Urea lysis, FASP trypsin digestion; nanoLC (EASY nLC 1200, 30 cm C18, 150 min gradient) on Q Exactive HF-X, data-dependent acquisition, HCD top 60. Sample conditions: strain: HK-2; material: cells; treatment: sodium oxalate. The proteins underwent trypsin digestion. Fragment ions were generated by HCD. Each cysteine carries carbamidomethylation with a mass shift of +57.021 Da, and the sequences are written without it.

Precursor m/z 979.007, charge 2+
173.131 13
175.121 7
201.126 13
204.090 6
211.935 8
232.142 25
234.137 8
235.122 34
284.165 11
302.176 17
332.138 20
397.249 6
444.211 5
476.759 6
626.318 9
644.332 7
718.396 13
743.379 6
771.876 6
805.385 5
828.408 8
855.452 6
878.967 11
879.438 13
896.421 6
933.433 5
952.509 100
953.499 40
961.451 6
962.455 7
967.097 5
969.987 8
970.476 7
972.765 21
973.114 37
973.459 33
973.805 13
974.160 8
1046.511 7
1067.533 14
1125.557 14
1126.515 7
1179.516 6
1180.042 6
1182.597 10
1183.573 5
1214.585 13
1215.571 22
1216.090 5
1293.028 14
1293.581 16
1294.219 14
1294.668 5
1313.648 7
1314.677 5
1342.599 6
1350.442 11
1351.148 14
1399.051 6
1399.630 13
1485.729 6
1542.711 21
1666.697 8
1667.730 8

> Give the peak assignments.
175.121 (y1 +R); 718.396 (y8); 855.452 (y9 +H); 952.509 (y10 +P); 476.759 (y10 2+); 1067.533 (y11 +D); 1214.585 (y12 +F); 1313.648 (y13 +V); 1485.729 (y15 +GD); 743.379 (y15 2+); 771.876 (y16 2+ +G); 828.408 (y17 2+ +L); 201.126 (b2 +TV); 302.176 (b3 +T); 644.332 (b7); 284.165 (b3-H2O); 397.249 (b4-H2O); 626.318 (b7-H2O); 173.131 (a2); 969.987 (precursor-H2O 2+); 970.476 (precursor-NH3 2+)

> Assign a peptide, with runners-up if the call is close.
#1 TVTLGGDVFDPHGTLSGGAR | 99%

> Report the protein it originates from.
Structural maintenance of chromosomes protein 2 (SMC2, O95347), residues 649 to 668.

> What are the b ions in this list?
b2, b3 and b7.

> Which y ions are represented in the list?
y1, y8, y9, y10, y11, y12, y13, y15, y16 and y17.

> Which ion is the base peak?
The peak at m/z 952.509 is the ion y10, which here means the last 10 residues (PHGTLSGGAR), charge 1+.